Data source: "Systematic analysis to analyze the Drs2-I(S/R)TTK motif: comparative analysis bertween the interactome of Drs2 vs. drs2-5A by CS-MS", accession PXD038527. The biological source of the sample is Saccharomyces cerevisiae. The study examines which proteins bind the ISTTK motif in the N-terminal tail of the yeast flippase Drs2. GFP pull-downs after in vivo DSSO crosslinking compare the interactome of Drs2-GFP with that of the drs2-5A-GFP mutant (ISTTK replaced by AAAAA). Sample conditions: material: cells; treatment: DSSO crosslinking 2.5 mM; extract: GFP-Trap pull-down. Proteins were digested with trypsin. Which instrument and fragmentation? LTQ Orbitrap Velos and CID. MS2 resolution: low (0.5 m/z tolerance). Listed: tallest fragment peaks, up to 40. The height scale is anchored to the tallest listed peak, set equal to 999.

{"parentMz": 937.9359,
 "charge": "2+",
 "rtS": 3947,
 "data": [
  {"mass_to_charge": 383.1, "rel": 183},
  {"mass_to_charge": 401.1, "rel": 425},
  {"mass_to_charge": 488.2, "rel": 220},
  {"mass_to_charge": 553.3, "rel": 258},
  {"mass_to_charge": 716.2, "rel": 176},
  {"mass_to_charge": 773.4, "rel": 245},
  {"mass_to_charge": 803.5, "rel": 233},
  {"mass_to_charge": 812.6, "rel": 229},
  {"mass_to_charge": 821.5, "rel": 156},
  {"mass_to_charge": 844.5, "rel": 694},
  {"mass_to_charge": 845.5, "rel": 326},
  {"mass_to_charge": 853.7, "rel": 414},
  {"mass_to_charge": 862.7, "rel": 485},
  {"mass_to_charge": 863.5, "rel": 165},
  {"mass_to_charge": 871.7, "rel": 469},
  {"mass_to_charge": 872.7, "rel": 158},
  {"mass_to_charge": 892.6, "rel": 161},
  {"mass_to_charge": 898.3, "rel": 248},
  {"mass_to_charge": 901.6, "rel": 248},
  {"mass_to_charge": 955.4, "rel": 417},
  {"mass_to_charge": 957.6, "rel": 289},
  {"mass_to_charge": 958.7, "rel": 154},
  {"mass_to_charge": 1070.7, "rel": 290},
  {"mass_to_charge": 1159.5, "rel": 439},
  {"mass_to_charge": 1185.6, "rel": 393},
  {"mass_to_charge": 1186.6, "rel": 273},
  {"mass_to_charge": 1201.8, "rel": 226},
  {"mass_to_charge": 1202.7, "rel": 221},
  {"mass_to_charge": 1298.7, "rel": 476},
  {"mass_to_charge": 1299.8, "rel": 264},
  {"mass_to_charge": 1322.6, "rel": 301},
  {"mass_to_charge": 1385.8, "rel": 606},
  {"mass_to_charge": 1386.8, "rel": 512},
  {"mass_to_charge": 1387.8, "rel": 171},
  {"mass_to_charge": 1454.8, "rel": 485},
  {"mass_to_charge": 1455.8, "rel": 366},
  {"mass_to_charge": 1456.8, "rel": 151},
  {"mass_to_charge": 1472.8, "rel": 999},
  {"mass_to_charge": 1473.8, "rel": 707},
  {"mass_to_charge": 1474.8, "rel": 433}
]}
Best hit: (pyro)-QITQVYGFYEEC(cam)LNK
Match probability: 90%
Modifications: cyclisation to pyroglutamate on the N-terminus and carbamidomethylation on C12 | Formula: C85H123N19O27S | Calculated mass: 1873.8557 Da | Intensity explained: 13% | Cleavages seen: 4 of 14 | Taxon: Saccharomyces cerevisiae | Precursor neutral mass: 1873.857 Da | Order taken from the database: Q1-V5, Y9-K15
Peak annotations:
955.4,y7
1159.5,y9
1322.6,y10
553.3,b5
716.2,b6
773.4,b7